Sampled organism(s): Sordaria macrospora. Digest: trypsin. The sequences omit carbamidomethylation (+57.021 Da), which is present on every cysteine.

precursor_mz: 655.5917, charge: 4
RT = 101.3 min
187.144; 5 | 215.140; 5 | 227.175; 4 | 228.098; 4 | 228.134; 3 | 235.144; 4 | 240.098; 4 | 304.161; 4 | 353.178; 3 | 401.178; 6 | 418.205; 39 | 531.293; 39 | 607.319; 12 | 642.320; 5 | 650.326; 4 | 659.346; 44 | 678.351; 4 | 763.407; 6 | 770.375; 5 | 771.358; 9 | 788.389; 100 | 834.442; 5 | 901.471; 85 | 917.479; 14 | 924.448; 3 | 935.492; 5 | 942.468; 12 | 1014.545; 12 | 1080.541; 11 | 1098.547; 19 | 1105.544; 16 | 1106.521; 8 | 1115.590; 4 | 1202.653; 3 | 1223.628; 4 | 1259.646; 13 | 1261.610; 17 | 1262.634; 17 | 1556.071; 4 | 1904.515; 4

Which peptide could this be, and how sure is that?
GVADAVHIATYYVGSTLLEQLNER (99%)

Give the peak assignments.
m/z 187.144: int. TL-CO
m/z 215.140: int. TL
m/z 227.175: int. LL
m/z 228.134: b3
m/z 304.161: y2
m/z 401.178: y3-NH3
m/z 418.205: y3
m/z 531.293: y4
m/z 642.320: y5-NH3
m/z 650.326: b7
m/z 659.346: y5
m/z 763.407: b8
m/z 770.375: y6-H2O
m/z 771.358: y6-NH3
m/z 788.389: y6
m/z 834.442: b9
m/z 901.471: y7
m/z 917.479: b10-H2O
m/z 935.492: b10
m/z 1014.545: y8
m/z 1080.541: b11-H2O
m/z 1098.547: b11
m/z 1115.590: y9
m/z 1202.653: y10
m/z 1223.628: y22-NH3++
m/z 1259.646: y11
m/z 1261.610: b12

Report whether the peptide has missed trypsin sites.
Zero.

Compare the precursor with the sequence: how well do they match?
The m/z should be 655.5908 in theory, so the error is +1.4 ppm.

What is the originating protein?
K Homology domain-containing protein (SMACR_04885, A0A8S8ZYY1), residues 260 to 283.